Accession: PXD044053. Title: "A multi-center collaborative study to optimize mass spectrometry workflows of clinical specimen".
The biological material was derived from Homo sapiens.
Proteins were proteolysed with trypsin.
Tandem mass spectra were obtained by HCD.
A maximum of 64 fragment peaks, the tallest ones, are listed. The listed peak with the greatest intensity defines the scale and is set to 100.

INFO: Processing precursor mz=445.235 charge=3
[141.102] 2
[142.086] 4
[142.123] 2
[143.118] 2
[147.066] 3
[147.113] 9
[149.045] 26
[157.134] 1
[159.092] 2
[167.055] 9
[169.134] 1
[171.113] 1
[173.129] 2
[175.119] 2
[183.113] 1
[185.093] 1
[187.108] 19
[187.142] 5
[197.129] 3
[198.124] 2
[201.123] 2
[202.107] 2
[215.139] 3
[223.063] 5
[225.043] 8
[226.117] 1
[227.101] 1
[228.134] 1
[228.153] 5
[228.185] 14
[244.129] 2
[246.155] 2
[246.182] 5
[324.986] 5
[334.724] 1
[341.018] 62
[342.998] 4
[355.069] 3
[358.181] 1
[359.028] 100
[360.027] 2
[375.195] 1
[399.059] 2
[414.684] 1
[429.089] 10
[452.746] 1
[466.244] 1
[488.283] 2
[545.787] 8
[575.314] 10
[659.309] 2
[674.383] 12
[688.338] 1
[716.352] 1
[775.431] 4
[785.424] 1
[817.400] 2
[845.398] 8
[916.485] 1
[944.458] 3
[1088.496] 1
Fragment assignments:
m/z 147.113: y1
m/z 246.182: y2
m/z 775.431: y6
m/z 452.746: y7++
m/z 545.787: y8++
m/z 244.129: b2
m/z 358.181: b5++
m/z 1088.496: b8
m/z 226.117: b2-H2O
m/z 227.101: b2-NH3
m/z 159.092: Imm-W
Proposed peptides:
  GK[Carboxymethyl]WERPFEVK (prob. 40%)